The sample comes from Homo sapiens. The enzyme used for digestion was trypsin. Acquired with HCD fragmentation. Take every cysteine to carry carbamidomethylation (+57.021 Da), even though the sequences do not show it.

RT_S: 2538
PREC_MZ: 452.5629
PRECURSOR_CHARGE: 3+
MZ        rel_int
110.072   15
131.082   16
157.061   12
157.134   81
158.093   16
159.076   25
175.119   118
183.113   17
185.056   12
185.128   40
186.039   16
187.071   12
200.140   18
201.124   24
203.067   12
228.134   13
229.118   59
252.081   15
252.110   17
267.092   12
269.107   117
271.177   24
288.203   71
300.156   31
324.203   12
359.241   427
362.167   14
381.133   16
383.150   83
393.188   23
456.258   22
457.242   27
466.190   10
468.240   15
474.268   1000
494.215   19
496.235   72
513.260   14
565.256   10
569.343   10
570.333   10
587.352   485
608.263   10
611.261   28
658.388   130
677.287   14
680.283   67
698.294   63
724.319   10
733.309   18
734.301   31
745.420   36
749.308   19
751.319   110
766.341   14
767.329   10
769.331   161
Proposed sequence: MHNLN[Deamidated]SALDALR
ID confidence: confident
Elemental formula: C56H94N18O19S
Calculated mass: 1354.6663 Da
Mass error: +0.4 ppm
Intensity explained: 91%
Organism: Homo sapiens
Precursor neutral mass: 1354.667 Da
Order not fixed by the main ion series: M1-H2
Peak identities: imm H (110.072), internal-SA-CO (131.082), internal-AL-CO (157.134), y1-NH3 (158.093), internal-SA (159.076), y1 (175.119), internal-N[Deamidated]S-H2O (185.056), internal-AL (185.128), internal-DA (187.071), internal-NL-CO (200.140), internal-LN[Deamidated]-CO (201.124), internal-N[Deamidated]S (203.067), internal-NL (228.134), internal-LN[Deamidated] (229.118), internal-HN (252.110), b2 (269.107), y2-NH3 (271.177), y2 (288.203), internal-ALD (300.156), y3 (359.241), b3 (383.150), y4-H2O (456.258), y4-NH3 (457.242), a4 (468.240), y4 (474.268), b4 (496.235), y5-H2O (569.343), y5 (587.352), b5 (611.261), y6 (658.388), b6-H2O (680.283), b6 (698.294), y7 (745.420), b7-H2O (751.319), b7 (769.331)